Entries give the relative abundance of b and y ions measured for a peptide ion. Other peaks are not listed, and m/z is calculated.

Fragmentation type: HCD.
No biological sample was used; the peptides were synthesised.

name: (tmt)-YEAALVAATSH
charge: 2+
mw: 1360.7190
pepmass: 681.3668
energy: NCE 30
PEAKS
> 156.077=999 (y1)
> 243.109=679 (y2)
> 344.156=340 (y3)
> 393.234=60 (b1)
> 415.194=200 (y4)
> 486.231=160 (y5)
> 522.276=90 (b2)
> 593.313=60 (b3)
> 664.350=240 (b4)
> 777.434=609 (b5)
> 876.503=470 (b6)
> 947.540=370 (b7)
> 1018.577=290 (b8)
> 1119.625=130 (b9)
> 1206.657=60 (b10)
$$$$

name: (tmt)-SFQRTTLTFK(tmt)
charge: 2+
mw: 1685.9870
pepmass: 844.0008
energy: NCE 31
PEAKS
> 317.202=220 (b1)
> 376.276=999 (y1)
> 464.271=90 (b2)
> 523.344=400 (y2)
> 548.340=70 (y7^2)
> 582.832=50 (b8^2)
> 592.329=170 (b3)
> 612.369=70 (y8^2)
> 624.392=340 (y3)
> 656.367=110 (b9^2)
> 685.903=80 (y9^2)
> 737.476=170 (y4)
> 748.430=260 (b4)
> 838.524=200 (y5)
> 939.571=350 (y6)
> 950.526=90 (b6)
> 1063.610=170 (b7)
> 1164.657=190 (b8)
> 1311.726=290 (b9)
> 1370.799=100 (y9)
$$$$

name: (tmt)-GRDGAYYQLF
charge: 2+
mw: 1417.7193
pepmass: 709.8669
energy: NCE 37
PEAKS
> 166.086=170 (y1)
> 279.170=90 (y2)
> 343.693=50 (b5^2)
> 425.224=180 (b6^2)
> 443.293=120 (b2)
> 506.756=320 (b7^2)
> 558.320=60 (b3)
> 570.292=60 (y4)
> 570.785=999 (b8^2)
> 627.327=130 (b9^2)
> 686.378=70 (b5)
> 849.442=220 (b6)
> 1012.505=320 (b7)
> 1140.564=280 (b8)
$$$$

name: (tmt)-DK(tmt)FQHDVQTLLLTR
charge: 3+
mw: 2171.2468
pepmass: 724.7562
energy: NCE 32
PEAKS
> 175.119=210 (y1)
> 276.167=40 (y2)
> 345.197=130 (b1)
> 351.731=60 (b2^2)
> 389.251=30 (y3)
> 425.265=80 (b3^2)
> 489.295=300 (b4^2)
> 502.335=50 (y4)
> 557.824=240 (b5^2)
> 598.343=110 (y10^2)
> 615.338=999 (b6^2)
> 664.872=210 (b7^2)
> 716.466=120 (y6)
> 728.901=200 (b8^2)
> 779.425=140 (b9^2)
> 835.967=160 (b10^2)
> 844.525=200 (y7)
> 849.523=30 (b3)
> 892.509=200 (b11^2)
> 914.536=200 (y13^2)
> 943.594=420 (y8)
> 949.051=50 (b12^2)
> 977.582=100 (b4)
> 1058.620=240 (y9)
> 1195.679=110 (y10)
> 1323.738=20 (y11)
$$$$

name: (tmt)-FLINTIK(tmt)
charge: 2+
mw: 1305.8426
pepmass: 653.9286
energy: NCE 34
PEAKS
> 376.276=859 (y1)
> 377.239=999 (b1)
> 489.360=270 (y2)
> 490.323=709 (b2)
> 590.407=260 (y3)
> 603.407=480 (b3)
> 704.450=589 (y4)
> 717.450=170 (b4)
> 817.534=360 (y5)
> 930.619=200 (y6)
$$$$

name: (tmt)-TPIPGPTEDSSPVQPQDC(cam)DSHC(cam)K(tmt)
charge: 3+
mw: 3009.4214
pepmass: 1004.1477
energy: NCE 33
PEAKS
> 331.218=200 (b1)
> 337.186=40 (y3^2)
> 376.276=120 (y1)
> 380.702=50 (y4^2)
> 518.231=100 (y6^2)
> 536.306=180 (y2)
> 541.355=999 (b3)
> 575.745=50 (y7^2)
> 639.774=20 (y8^2)
> 673.365=80 (y3)
> 688.300=659 (y9^2)
> 695.429=110 (b5)
> 752.330=30 (y10^2)
> 760.397=140 (y4)
> 850.390=110 (y12^2)
> 875.424=40 (y5)
> 893.529=40 (b7)
> 893.906=10 (y13^2)
> 937.422=20 (y14^2)
> 1022.572=40 (b8)
> 1035.455=70 (y6)
> 1137.599=60 (b9)
> 1150.482=60 (y7)
> 1224.631=30 (b10)
> 1235.544=30 (y20^2)
> 1278.540=20 (y8)
> 1311.663=160 (b11)
> 1375.593=310 (y9)
> 1507.784=40 (b13)
> 1635.843=40 (b14)
$$$$

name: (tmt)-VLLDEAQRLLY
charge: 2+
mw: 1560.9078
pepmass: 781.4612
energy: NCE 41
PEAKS
> 182.081=40 (y1)
> 295.165=40 (y2)
> 329.239=739 (b1)
> 442.323=509 (b2)
> 555.407=330 (b3)
> 564.350=130 (y4)
> 577.840=310 (b8^2)
> 634.382=80 (b9^2)
> 670.434=999 (b4)
> 690.924=20 (b10^2)
> 692.409=70 (y5)
> 763.446=380 (y6)
> 799.476=789 (b5)
> 870.513=440 (b6)
> 892.489=929 (y7)
> 998.572=210 (b7)
> 1007.516=210 (y8)
> 1120.600=310 (y9)
> 1233.684=490 (y10)
$$$$

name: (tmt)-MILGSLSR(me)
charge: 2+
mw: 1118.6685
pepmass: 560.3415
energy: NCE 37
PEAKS
> 189.135=999 (y1)
> 276.167=60 (y2)
> 361.211=699 (b1)
> 389.251=30 (y3)
> 474.295=350 (b2)
> 476.283=50 (y4)
> 533.304=180 (y5)
> 587.379=140 (b3)
> 644.400=110 (b4)
> 646.388=180 (y6)
> 731.432=240 (b5)
> 759.472=180 (y7)
> 844.516=80 (b6)
> 931.548=80 (b7)
$$$$

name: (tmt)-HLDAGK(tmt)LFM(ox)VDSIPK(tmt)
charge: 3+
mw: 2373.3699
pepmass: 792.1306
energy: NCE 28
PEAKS
> 367.229=210 (b1)
> 376.276=170 (y1)
> 473.328=999 (y2)
> 480.313=100 (b2)
> 540.832=110 (b6^2)
> 586.413=50 (y3)
> 595.340=360 (b3)
> 597.374=150 (b7^2)
> 666.377=50 (b4)
> 670.908=170 (b8^2)
> 673.445=260 (y4)
> 723.399=30 (b5)
> 744.426=80 (b9^2)
> 788.472=110 (y5)
> 793.960=40 (b10^2)
> 851.474=170 (b11^2)
> 855.007=30 (y11^2)
> 887.540=80 (y6)
> 890.526=110 (y12^2)
> 894.990=60 (b12^2)
> 948.039=50 (y13^2)
> 951.532=80 (b13^2)
> 1004.581=70 (y14^2)
> 1181.644=20 (y8)
> 1193.741=20 (b7)
> 1294.728=20 (y9)
> 1340.809=20 (b8)
$$$$

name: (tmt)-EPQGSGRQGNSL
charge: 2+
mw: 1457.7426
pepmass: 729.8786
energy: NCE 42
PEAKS
> 132.102=20 (y1)
> 219.134=70 (y2)
> 359.213=999 (b1)
> 456.266=50 (b2)
> 471.254=70 (b7^2)
> 518.257=40 (y5)
> 584.324=180 (b3)
> 620.815=50 (b10^2)
> 641.346=90 (b4)
> 664.331=30 (b11^2)
> 728.378=70 (b5)
> 731.379=50 (y7)
> 785.399=110 (b6)
> 875.433=190 (y9)
> 941.500=40 (b7)
> 1003.492=70 (y10)
> 1100.544=729 (y11)
$$$$

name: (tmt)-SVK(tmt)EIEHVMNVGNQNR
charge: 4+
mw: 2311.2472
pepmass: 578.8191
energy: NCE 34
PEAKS
> 175.119=42 (y1)
> 289.162=11 (y2)
> 387.268=11 (b3^2)
> 427.924=652 (b7^3)
> 451.789=95 (b4^2)
> 460.947=189 (b8^3)
> 504.627=63 (b9^3)
> 508.331=105 (b5^2)
> 531.263=42 (y4)
> 542.641=179 (b10^3)
> 572.853=999 (b6^2)
> 575.664=53 (b11^3)
> 584.786=21 (y10^2)
> 588.285=284 (y5)
> 594.671=11 (b12^3)
> 641.382=442 (b7^2)
> 687.353=84 (y6)
> 690.916=42 (b8^2)
> 801.396=179 (y7)
> 813.458=11 (b10^2)
> 932.437=168 (y8)
> 1031.505=21 (y9)
$$$$